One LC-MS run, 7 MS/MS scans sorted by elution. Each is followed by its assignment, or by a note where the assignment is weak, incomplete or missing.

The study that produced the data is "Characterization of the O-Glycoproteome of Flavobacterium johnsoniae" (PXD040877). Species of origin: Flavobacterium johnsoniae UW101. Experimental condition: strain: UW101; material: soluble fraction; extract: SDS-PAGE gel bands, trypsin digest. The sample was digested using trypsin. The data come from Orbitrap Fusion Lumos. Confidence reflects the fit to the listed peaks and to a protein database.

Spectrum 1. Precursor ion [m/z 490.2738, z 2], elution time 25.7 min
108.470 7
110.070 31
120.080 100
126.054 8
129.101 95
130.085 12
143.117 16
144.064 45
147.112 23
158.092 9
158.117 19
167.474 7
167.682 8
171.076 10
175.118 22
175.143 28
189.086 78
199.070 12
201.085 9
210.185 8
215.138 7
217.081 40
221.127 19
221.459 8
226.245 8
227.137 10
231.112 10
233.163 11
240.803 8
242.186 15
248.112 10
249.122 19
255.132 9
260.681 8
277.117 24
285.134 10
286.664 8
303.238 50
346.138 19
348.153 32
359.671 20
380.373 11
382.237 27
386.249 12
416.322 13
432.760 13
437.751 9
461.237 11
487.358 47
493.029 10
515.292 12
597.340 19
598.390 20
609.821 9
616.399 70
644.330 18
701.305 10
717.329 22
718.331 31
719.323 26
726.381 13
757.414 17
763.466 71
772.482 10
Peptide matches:
1) DTFEAIK[+28.0313]K: fairly confident
Calculated mass: 978.5386 Da
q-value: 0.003
Peak annotations:
108.470 7 unassigned
110.070 31 unassigned
120.080 100 imm F
126.054 8 unassigned
129.101 95 y1-H2O
130.085 12 y1-NH3
143.117 16 unassigned
144.064 45 unassigned
147.112 23 y1
158.092 9 unassigned
158.117 19 unassigned
167.474 7 unassigned
167.682 8 unassigned
171.076 10 unassigned
175.118 22 unassigned
175.143 28 unassigned
189.086 78 a2
199.070 12 b2-H2O
201.085 9 EA internal
210.185 8 unassigned
215.138 7 unassigned
217.081 40 b2
221.127 19 TF-CO internal
221.459 8 unassigned
226.245 8 unassigned
227.137 10 unassigned
231.112 10 TF-H2O internal
233.163 11 unassigned
240.803 8 unassigned
242.186 15 unassigned
248.112 10 unassigned
249.122 19 TF internal
255.132 9 unassigned
260.681 8 unassigned
277.117 24 FE internal
285.134 10 unassigned
286.664 8 unassigned
303.238 50 y2
346.138 19 b3-H2O
348.153 32 FEA internal
359.671 20 unassigned
380.373 11 unassigned
382.237 27 y6(2+)
386.249 12 unassigned
416.322 13 y3
432.760 13 y7(2+)
437.751 9 unassigned
461.237 11 FEAI internal
487.358 47 y4
493.029 10 unassigned
515.292 12 unassigned
597.340 19 unassigned
598.390 20 y5-H2O
609.821 9 unassigned
616.399 70 y5
644.330 18 unassigned
701.305 10 unassigned
717.329 22 unassigned
718.331 31 unassigned
719.323 26 unassigned
726.381 13 unassigned
757.414 17 unassigned
763.466 71 y6
772.482 10 unassigned

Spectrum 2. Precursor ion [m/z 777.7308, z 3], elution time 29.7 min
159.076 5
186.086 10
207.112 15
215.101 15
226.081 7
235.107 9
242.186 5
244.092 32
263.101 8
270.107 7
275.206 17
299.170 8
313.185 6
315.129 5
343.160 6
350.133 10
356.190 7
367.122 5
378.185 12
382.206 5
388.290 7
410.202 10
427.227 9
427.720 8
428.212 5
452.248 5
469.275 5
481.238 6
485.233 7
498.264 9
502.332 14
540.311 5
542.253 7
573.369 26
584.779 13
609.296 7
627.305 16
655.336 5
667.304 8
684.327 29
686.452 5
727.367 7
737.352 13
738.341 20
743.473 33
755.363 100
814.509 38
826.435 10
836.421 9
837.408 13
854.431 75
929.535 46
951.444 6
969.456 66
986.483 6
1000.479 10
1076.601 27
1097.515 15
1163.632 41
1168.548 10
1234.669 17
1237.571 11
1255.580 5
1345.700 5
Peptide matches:
1) [+26.0157]-KGTNAEGAVDQASFDAGIANIKK: fairly confident
Calculated mass: 2330.1866 Da
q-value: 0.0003
Peak annotations:
159.076 5 GT internal
186.086 10 NA internal
207.112 15 SF-CO internal
215.101 15 VD internal
226.081 7 unassigned
235.107 9 SF internal
242.186 5 IK internal
244.092 32 DQ internal
263.101 8 FD internal
270.107 7 unassigned
275.206 17 y2
299.170 8 IAN internal
313.185 6 b3
315.129 5 NAE internal
343.160 6 VDQ internal
350.133 10 SFD internal
356.190 7 GIAN internal
367.122 5 unassigned
378.185 12 b8(2+)
382.206 5 unassigned
388.290 7 y3
410.202 10 b4-NH3
427.227 9 b4
427.720 8 b9(2+)
428.212 5 unassigned
452.248 5 unassigned
469.275 5 unassigned
481.238 6 b5-NH3
485.233 7 b10(2+)
498.264 9 b5
502.332 14 y4
540.311 5 unassigned
542.253 7 unassigned
573.369 26 y5
584.779 13 b12(2+)
609.296 7 b6-H2O
627.305 16 b6
655.336 5 unassigned
667.304 8 b7-NH3
684.327 29 b7
686.452 5 y6
727.367 7 a8
737.352 13 b8-H2O
738.341 20 b8-NH3
743.473 33 y7
755.363 100 b8
814.509 38 y8
826.435 10 a9
836.421 9 b9-H2O
837.408 13 b9-NH3
854.431 75 b9
929.535 46 y9
951.444 6 b10-H2O
969.456 66 b10
986.483 6 unassigned
1000.479 10 unassigned
1076.601 27 y10
1097.515 15 b11
1163.632 41 y11
1168.548 10 b12
1234.669 17 y12
1237.571 11 b13-H2O
1255.580 5 b13
1345.700 5 y13-NH3

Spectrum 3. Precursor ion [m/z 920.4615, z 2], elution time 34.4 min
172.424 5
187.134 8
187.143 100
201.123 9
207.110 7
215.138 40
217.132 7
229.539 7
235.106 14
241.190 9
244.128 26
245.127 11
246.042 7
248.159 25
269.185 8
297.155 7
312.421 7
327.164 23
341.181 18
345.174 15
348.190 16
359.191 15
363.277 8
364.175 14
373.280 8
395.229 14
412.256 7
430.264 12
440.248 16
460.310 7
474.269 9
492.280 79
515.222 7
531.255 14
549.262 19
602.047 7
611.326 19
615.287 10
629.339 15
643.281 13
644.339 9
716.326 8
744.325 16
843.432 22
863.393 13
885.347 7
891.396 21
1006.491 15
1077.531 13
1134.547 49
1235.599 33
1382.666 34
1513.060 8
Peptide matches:
1) TISGVFTGAYAE[+14.0157]HPFTK: fairly confident
Calculated mass: 1838.9203 Da
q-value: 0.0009
Peak annotations:
172.424 5 unassigned
187.134 8 unassigned
187.143 100 a2
201.123 9 IS internal
207.110 7 AY-CO internal
215.138 40 b2
217.132 7 PF-CO internal
229.539 7 unassigned
235.106 14 AY internal
241.190 9 unassigned
244.128 26 SGV internal
245.127 11 PF internal
246.042 7 unassigned
248.159 25 y2
269.185 8 unassigned
297.155 7 unassigned
312.421 7 unassigned
327.164 23 unassigned
341.181 18 b4-H2O
345.174 15 unassigned
348.190 16 VFT internal
359.191 15 b4
363.277 8 unassigned
364.175 14 unassigned
373.280 8 unassigned
395.229 14 y3
412.256 7 unassigned
430.264 12 unassigned
440.248 16 b5-H2O
460.310 7 unassigned
474.269 9 y4-H2O
492.280 79 y4
515.222 7 YAE[+14.0157]H internal
531.255 14 unassigned
549.262 19 unassigned
602.047 7 unassigned
611.326 19 y5-H2O
615.287 10 unassigned
629.339 15 y5
643.281 13 unassigned
644.339 9 unassigned
716.326 8 unassigned
744.325 16 unassigned
843.432 22 y7
863.393 13 unassigned
885.347 7 unassigned
891.396 21 unassigned
1006.491 15 y8
1077.531 13 y9
1134.547 49 y10
1235.599 33 y11
1382.666 34 y12
1513.060 8 unassigned

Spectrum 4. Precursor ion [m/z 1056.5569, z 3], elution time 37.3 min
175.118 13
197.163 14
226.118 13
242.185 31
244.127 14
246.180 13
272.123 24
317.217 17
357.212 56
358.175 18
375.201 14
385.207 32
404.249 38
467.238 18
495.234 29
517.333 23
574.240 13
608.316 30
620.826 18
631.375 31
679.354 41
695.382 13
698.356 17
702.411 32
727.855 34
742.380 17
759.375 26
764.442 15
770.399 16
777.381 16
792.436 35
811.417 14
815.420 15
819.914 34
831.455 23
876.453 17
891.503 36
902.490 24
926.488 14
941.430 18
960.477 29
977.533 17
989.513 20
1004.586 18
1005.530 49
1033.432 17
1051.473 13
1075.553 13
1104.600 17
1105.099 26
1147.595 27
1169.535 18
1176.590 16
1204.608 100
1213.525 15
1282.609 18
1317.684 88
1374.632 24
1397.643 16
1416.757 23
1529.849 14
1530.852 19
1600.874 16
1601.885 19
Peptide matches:
1) IKDLGTSAC[+71.0371]PPYHLALVIGGTSAEANLSAVK: leaning
Peak annotations:
175.118 13 unassigned
197.163 14 unassigned
226.118 13 unassigned
242.185 31 b2
244.127 14 KD internal
246.180 13 y2
272.123 24 AEA internal
317.217 17 y3
357.212 56 b3
358.175 18 PPY internal
375.201 14 unassigned
385.207 32 b8-NH3(2+)
404.249 38 y4
467.238 18 unassigned
495.234 29 PPYH internal
517.333 23 y5
574.240 13 unassigned
608.316 30 PPYHL internal
620.826 18 unassigned
631.375 31 y6
679.354 41 PPYHLA internal
695.382 13 PYHLAL internal
698.356 17 unassigned
702.411 32 y7
727.855 34 b13(2+)
742.380 17 unassigned
759.375 26 unassigned
764.442 15 unassigned
770.399 16 unassigned
777.381 16 unassigned
792.436 35 y17-NH3(2+)
811.417 14 unassigned
815.420 15 unassigned
819.914 34 b15(2+)
831.455 23 y8
876.453 17 b16(2+)
891.503 36 unassigned
902.490 24 y9
926.488 14 unassigned
941.430 18 unassigned
960.477 29 b9
977.533 17 unassigned
989.513 20 y10
1004.586 18 unassigned
1005.530 49 unassigned
1033.432 17 unassigned
1051.473 13 unassigned
1075.553 13 unassigned
1104.600 17 y22(2+)
1105.099 26 y22(2+) M+1
1147.595 27 y12
1169.535 18 unassigned
1176.590 16 unassigned
1204.608 100 y13
1213.525 15 unassigned
1282.609 18 unassigned
1317.684 88 y14
1374.632 24 unassigned
1397.643 16 unassigned
1416.757 23 y15
1529.849 14 y16
1530.852 19 y16 M+1
1600.874 16 y17
1601.885 19 y17 M+1

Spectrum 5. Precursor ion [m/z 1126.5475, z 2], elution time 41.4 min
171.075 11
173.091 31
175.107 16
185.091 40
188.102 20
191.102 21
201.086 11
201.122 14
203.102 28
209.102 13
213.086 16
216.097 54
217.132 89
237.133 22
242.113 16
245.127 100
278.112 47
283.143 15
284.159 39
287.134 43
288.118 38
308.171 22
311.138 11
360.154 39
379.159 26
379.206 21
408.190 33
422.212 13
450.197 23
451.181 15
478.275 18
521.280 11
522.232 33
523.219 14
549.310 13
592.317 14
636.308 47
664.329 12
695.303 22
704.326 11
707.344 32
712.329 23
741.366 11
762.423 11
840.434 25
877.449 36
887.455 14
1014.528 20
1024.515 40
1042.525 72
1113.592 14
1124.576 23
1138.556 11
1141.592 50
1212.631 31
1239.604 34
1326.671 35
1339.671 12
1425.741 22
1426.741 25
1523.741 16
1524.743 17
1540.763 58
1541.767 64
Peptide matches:
1) TTVTNFGLAHVANVDPFYNTA: fairly confident
Calculated mass: 2251.0909 Da
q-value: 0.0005
Peak annotations:
171.075 11 unassigned
173.091 31 y2-H2O
175.107 16 a2
185.091 40 b2-H2O
188.102 20 TN-CO internal
191.102 21 y2
201.086 11 unassigned
201.122 14 TV internal
203.102 28 b2
209.102 13 AH internal
213.086 16 DP internal
216.097 54 TN internal
217.132 89 PF-CO internal
237.133 22 HV internal
242.113 16 unassigned
245.127 100 PF internal
278.112 47 YN internal
283.143 15 FY-CO internal
284.159 39 b3-H2O
287.134 43 y3-H2O
288.118 38 y3-NH3
308.171 22 AHV internal
311.138 11 FY internal
360.154 39 DPF internal
379.159 26 YNT internal
379.206 21 GLAH internal
408.190 33 PFY internal
422.212 13 HVAN internal
450.197 23 y4-H2O
451.181 15 y4-NH3
478.275 18 unassigned
521.280 11 unassigned
522.232 33 PFYN internal
523.219 14 DPFY internal
549.310 13 unassigned
592.317 14 unassigned
636.308 47 unassigned
664.329 12 b6
695.303 22 y6-NH3
704.326 11 b7-NH3
707.344 32 unassigned
712.329 23 y6
741.366 11 unassigned
762.423 11 unassigned
840.434 25 unassigned
877.449 36 unassigned
887.455 14 b9-H2O
1014.528 20 a10
1024.515 40 b10-H2O
1042.525 72 b10
1113.592 14 a11
1124.576 23 b11-NH3
1138.556 11 unassigned
1141.592 50 b11
1212.631 31 b12
1239.604 34 unassigned
1326.671 35 b13
1339.671 12 unassigned
1425.741 22 b14
1426.741 25 b14 M+1
1523.741 16 b15-NH3
1524.743 17 b15-NH3 M+1
1540.763 58 b15
1541.767 64 b15 M+1

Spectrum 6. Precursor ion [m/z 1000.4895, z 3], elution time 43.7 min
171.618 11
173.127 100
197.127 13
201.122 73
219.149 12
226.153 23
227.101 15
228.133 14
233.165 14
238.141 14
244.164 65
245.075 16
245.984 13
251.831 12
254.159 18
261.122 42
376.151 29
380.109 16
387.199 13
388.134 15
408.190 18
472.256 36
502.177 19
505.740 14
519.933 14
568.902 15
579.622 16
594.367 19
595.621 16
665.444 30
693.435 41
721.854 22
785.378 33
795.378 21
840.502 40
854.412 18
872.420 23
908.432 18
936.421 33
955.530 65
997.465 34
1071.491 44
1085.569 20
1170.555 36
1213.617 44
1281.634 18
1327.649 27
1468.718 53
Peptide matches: unidentified

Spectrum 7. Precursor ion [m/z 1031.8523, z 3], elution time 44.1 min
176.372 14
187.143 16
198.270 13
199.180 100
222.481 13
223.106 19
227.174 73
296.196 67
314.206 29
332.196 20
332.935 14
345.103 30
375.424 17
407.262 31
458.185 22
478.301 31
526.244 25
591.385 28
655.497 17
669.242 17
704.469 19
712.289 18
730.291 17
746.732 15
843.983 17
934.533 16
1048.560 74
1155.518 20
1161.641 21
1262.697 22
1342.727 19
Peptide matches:
1) LISYPGFSHGM[+15.9949]PTINAETINN[+0.9840]DILAFIK: tentative
2) LISYPGFSHGM[+15.9949]PTINAETIN[+0.9840]NDILAFIK: doubtful
3) LISYP[+15.9949]GFSHGMPTINAETINN[+0.9840]DILAFIK: doubtful
The peaks do not settle the modification site.
Peak annotations for the leading candidate:
176.372 14 unassigned
187.143 16 unassigned
198.270 13 unassigned
199.180 100 a2
222.481 13 unassigned
223.106 19 unassigned
227.174 73 b2
296.196 67 y5(2+)
314.206 29 b3
332.196 20 LAF internal
332.935 14 unassigned
345.103 30 NN[+0.9840]D internal
375.424 17 unassigned
407.262 31 y3
458.185 22 INN[+0.9840]D internal
478.301 31 y4
526.244 25 unassigned
591.385 28 y5
655.497 17 unassigned
669.242 17 unassigned
704.469 19 y6
712.289 18 unassigned
730.291 17 unassigned
746.732 15 unassigned
843.983 17 unassigned
934.533 16 y8
1048.560 74 y9
1155.518 20 unassigned
1161.641 21 y10
1262.697 22 y11
1342.727 19 unassigned